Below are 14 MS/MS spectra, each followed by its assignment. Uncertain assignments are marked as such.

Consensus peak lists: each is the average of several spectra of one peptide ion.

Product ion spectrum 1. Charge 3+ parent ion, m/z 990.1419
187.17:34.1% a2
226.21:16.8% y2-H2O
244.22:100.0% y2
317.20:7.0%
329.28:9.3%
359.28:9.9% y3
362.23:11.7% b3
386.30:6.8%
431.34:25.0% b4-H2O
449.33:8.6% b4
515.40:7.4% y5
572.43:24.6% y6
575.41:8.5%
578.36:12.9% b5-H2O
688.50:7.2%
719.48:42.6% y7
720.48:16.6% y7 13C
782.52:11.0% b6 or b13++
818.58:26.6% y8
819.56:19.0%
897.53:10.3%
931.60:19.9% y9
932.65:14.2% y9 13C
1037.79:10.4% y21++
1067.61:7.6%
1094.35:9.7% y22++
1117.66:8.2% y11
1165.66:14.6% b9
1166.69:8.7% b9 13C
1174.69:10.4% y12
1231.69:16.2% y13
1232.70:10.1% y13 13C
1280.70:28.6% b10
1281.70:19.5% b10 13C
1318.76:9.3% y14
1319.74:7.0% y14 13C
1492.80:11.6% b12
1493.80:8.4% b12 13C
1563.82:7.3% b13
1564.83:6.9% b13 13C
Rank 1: DVFSFWLNRDPDASSGGGELVFGGVDPK (confident)
Order not shown by the fragments: D1-F3, F5-W6, N8-R9, P11-D12, G18-E19, G24-V25, P27-K28

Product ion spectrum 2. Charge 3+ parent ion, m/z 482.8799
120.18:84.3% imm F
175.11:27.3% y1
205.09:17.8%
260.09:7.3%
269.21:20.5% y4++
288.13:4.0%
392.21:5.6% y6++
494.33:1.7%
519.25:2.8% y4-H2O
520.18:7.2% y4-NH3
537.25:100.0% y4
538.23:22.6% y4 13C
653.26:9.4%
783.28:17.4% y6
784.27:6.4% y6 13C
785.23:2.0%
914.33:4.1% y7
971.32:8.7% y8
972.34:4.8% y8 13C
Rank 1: AGFEAGMMDPQHR (fairly confident)
Order not shown by the fragments: A1-A5, M8-D9, P10-H12

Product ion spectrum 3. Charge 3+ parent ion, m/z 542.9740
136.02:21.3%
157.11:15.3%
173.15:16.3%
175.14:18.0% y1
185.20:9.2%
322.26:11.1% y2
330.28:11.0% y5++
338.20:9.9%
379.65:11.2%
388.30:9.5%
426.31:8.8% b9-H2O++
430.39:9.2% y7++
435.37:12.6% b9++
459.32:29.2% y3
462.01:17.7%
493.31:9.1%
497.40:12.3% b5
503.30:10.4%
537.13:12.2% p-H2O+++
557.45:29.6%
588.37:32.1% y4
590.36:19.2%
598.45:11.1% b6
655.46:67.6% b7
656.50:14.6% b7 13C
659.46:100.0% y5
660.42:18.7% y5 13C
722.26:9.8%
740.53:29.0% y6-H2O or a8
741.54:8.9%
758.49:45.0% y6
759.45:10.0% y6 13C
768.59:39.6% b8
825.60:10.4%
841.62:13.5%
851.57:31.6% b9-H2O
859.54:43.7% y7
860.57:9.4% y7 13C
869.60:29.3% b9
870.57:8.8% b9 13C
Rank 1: ARVGLTGLTVAEHFR (confident)
Protein match: ATP synthase subunit beta, mitochondrial (ATPB, P19023) | Species: Zea mays | Order not shown by the fragments: A1-L5

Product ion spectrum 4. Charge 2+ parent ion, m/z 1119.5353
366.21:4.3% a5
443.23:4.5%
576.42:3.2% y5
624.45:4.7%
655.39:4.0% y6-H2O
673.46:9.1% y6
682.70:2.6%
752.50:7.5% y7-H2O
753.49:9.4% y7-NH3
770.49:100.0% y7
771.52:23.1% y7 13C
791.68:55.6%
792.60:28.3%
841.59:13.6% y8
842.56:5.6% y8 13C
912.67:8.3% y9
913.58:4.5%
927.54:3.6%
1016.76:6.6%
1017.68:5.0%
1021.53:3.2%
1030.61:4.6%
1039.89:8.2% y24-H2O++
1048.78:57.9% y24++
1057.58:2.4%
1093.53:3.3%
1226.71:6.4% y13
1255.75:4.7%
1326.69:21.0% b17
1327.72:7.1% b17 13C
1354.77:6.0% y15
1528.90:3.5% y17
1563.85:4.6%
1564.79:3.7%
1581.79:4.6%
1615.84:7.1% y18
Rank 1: AAPGPAASSSSGAGAADAAPPTDVNK (fairly confident)
Order not shown by the fragments: P3-S8, G12-A13, G14-D17, T22-K26

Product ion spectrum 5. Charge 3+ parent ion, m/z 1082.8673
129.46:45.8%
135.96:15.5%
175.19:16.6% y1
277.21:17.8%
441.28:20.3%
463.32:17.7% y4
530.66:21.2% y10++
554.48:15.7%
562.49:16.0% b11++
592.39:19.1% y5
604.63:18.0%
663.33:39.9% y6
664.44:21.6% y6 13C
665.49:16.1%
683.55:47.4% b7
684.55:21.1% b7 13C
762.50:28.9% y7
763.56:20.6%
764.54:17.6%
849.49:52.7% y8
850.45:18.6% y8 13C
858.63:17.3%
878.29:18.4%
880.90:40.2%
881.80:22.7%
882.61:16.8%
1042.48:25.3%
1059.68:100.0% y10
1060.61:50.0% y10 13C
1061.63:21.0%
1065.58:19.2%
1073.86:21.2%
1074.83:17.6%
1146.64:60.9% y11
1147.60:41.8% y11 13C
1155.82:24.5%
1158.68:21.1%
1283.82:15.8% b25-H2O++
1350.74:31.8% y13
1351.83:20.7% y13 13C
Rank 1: ASLKPSVPSQQINESDTNGFSPLSVAENSSR (fairly confident)
Order not shown by the fragments: A1-V7, P8-Q11, I12-N18, G19-F20, P22-L23, N28-S30

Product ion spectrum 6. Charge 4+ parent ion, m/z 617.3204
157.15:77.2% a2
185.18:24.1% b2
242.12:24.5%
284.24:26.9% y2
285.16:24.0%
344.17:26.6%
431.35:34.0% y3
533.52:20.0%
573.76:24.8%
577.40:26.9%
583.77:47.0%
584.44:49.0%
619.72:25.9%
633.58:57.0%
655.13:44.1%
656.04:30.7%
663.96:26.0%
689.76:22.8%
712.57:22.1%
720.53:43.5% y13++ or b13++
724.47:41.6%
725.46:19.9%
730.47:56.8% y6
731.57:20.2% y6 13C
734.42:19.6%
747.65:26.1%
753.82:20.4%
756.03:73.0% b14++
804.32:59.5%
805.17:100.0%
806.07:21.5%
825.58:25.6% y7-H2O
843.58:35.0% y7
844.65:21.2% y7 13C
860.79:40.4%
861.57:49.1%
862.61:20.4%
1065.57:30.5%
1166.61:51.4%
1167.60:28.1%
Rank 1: AIQESM[Oxidation]LTHHFGAAIIDALFHK (fairly confident)
Order not shown by the fragments: A1-I2, Q3-A14, D17-L19, H21-K22

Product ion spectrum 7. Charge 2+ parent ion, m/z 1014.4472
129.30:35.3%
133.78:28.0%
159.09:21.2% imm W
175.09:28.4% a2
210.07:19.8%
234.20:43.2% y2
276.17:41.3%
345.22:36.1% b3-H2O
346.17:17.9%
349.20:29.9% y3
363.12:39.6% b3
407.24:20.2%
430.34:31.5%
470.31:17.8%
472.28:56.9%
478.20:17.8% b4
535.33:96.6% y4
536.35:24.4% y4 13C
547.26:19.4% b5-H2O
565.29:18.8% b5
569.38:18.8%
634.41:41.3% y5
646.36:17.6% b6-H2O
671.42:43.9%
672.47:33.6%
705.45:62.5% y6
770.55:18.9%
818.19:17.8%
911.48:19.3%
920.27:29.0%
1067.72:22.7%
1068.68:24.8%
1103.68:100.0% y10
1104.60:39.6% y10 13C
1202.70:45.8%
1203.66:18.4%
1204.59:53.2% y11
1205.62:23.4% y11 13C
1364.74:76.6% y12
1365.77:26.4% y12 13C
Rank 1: AMC[Carbamidomethyl]DSVC[Carbamidomethyl]TPTSIAVWDSK (confident)
Order not shown by the fragments: A1-C3, P9-I12, S17-K18

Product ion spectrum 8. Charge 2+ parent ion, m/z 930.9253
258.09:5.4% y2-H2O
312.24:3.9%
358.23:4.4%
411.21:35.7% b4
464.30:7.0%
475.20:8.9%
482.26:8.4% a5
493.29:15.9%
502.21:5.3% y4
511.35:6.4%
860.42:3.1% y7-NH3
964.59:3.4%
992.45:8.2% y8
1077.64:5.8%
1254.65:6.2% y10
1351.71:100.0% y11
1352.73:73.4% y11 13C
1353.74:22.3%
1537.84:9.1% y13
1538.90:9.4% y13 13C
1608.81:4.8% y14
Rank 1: DHASVPFDDQC[Carbamidomethyl]SILEK (fairly confident)
Order not shown by the fragments: D1-H2, F7-D8, D9-S12, I13-K16

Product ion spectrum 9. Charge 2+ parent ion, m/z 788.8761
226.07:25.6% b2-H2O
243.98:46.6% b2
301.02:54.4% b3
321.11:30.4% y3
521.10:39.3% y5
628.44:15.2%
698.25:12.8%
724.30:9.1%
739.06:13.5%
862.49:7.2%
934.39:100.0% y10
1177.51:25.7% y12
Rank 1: DQGVDKPSSAAAESSK (fairly confident)
Order not shown by the fragments: D1-Q2, D5-K6, P7-A11, A12-E13, S14-K16

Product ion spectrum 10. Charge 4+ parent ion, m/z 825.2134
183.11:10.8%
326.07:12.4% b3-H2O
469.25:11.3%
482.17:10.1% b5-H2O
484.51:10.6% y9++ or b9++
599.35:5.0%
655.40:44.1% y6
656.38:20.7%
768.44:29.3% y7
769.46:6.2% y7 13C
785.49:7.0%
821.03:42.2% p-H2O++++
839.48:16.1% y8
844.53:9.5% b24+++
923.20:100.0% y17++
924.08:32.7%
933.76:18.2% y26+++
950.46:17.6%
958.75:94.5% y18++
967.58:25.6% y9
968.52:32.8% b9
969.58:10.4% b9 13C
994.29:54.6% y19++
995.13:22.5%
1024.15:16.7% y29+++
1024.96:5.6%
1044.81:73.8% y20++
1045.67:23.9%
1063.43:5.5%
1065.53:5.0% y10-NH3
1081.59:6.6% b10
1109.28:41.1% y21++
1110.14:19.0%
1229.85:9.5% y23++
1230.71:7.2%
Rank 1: EVDGVKVLQLETAAGAAIRFFDKAIGINVPR (fairly confident)
Order not shown by the fragments: E1-V2, D3-V5, K6-L8, G15-D22, G26-R31

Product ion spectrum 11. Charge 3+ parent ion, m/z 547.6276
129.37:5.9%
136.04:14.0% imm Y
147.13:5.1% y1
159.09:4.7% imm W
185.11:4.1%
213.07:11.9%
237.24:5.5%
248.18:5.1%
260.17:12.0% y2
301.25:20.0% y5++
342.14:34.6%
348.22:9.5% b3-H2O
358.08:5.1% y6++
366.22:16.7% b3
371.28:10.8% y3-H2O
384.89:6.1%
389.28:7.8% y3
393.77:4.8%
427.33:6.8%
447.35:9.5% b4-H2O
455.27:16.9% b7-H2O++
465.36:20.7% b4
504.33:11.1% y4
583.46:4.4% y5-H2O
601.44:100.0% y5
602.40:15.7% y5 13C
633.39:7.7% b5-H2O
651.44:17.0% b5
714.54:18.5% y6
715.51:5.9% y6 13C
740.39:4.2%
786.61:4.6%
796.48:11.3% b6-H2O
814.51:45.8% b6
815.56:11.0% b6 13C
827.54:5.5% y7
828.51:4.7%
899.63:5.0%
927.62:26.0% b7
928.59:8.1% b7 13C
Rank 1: EVHVWYLLPDELK (confident)
Order not shown by the fragments: E1-H3

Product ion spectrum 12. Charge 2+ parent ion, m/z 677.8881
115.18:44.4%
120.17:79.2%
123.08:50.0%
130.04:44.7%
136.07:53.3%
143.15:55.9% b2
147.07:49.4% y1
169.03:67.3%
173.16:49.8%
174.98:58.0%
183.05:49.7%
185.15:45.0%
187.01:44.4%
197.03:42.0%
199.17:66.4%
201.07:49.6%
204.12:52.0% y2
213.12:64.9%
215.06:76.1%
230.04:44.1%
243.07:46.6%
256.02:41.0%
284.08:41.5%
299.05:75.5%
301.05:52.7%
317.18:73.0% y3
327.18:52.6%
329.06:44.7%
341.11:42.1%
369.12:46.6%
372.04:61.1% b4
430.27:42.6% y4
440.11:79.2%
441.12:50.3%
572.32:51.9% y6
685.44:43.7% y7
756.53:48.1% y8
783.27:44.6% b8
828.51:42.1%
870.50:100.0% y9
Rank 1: AANDLNAIAAILGK (confident)
Order not shown by the fragments: N3-D4

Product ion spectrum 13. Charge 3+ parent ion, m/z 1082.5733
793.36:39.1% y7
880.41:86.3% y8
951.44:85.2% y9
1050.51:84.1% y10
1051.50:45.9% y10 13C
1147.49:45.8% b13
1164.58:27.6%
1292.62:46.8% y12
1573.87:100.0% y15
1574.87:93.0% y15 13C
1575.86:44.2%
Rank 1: AVVGNASYGADAALIDALPALEIVASFSVGIDR (tentative)

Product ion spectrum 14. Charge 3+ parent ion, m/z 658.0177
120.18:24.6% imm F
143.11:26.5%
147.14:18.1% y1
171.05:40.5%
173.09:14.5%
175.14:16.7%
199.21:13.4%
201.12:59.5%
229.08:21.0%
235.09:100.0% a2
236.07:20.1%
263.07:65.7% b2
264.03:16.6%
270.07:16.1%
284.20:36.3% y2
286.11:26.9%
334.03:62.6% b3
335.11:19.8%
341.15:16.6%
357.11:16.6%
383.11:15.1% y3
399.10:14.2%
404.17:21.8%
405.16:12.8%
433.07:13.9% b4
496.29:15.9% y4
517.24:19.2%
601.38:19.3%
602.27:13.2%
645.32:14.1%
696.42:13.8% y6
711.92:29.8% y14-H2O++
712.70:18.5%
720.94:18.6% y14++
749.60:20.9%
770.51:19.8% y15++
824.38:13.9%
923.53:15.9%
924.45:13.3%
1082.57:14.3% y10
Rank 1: DFAVVAADTSAVQ[Deamidated]SILVHK (confident)
Order not shown by the fragments: D1-F2, A6-T9, S10-Q13, S14-I15

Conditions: Sample: Zea mays. Fragmented by HCD. Low-resolution MS/MS; allow 0.5 m/z on fragment masses.